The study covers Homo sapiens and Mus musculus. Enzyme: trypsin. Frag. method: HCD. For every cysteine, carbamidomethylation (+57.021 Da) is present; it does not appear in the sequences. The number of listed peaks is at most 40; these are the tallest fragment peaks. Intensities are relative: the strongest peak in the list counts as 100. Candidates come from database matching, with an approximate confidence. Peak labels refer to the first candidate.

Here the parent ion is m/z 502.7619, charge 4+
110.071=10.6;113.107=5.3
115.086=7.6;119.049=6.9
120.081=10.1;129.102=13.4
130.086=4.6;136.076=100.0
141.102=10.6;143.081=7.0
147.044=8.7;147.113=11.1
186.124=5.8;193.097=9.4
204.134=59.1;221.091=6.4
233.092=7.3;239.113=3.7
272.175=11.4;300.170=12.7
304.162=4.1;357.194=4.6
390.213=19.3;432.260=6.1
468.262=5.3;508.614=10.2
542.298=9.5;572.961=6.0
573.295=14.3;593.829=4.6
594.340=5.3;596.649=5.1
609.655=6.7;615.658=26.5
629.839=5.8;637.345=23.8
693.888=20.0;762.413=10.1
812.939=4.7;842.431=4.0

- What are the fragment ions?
  147.11 (y1), 432.26 (y3), 593.83 (y10(2+)), 637.35 (y11(2+)), 693.89 (y12(2+)), 762.41 (y13(2+)), 508.61 (y13(3+)), 812.94 (y14(2+)), 542.30 (y14(3+)), 596.65 (y15(3+)), 615.66 (y16(3+)), 221.09 (b2), 129.10 (y1-H2O), 130.09 (y1-NH3), 193.10 (a2), 239.11 (TH internal), 110.07 (immonium H), 136.08 (immonium Y)

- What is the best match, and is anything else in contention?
  YGYTHLSAGELLRDERK (confidence 99%)

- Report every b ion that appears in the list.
  b2.